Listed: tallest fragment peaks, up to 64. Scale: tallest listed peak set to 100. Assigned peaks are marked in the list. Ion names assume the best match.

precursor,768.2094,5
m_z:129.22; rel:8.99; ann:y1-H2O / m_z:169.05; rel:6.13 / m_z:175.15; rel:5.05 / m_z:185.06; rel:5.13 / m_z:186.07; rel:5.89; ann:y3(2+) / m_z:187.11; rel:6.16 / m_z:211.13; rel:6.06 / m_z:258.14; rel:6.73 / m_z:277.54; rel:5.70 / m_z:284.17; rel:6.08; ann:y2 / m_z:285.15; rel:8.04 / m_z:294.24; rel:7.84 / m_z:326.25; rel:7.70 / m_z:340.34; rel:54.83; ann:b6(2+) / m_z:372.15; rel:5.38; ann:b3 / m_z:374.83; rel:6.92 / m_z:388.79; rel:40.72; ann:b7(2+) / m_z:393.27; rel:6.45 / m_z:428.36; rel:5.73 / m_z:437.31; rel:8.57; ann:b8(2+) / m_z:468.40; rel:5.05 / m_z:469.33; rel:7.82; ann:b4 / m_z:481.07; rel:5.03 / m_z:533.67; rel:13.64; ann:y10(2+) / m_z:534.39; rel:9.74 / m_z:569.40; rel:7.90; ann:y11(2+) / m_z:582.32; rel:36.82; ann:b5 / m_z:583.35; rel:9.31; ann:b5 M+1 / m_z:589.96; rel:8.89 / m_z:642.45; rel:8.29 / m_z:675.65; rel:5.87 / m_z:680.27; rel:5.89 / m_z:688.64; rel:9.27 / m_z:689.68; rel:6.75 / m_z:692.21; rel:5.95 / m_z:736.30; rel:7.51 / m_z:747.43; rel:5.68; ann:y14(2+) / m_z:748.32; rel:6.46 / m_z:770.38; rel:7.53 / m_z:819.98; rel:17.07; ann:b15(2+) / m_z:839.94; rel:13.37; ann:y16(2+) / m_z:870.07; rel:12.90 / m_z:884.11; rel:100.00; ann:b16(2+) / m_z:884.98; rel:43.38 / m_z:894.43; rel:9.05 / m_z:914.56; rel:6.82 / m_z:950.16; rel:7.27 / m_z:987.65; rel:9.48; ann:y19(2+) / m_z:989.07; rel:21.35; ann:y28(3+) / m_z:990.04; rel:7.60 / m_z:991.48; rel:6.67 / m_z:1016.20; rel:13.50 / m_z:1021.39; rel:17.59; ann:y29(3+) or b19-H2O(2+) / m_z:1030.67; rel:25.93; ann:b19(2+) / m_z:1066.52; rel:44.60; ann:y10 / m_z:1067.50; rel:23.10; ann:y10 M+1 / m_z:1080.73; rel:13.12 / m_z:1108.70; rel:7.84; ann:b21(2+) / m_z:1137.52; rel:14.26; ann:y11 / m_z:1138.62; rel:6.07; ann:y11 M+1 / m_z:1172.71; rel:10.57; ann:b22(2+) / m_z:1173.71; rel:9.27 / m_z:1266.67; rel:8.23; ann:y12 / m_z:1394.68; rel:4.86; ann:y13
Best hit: TNRPLPPPPSQRPAEQPPVVGQVQEAPSIGLNNSHK (firm, 99%)
Modified residues: none
Precursor mass error: +0.6 ppm
Intensity explained: 64%
Bond coverage: 19 of 35
Species: Mus musculus
Stretches of unproven order: T1-R3, P9-E15, P18-V19, P27-N33, H35-K36

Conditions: This one is from Mus musculus. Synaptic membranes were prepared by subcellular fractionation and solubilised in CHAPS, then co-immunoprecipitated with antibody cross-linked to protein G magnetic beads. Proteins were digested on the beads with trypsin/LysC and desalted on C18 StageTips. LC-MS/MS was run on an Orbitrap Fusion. Recorded for this sample: strain: Swiss; material: brain synaptic membrane fraction; time: postnatal day 15; extract: co-immunoprecipitation, on-bead tryptic digest. Peptides were generated by digestion with trypsin. MS/MS on Orbitrap Fusion, fragmentation by HCD. Fragment m/z values are accurate only to about 0.5.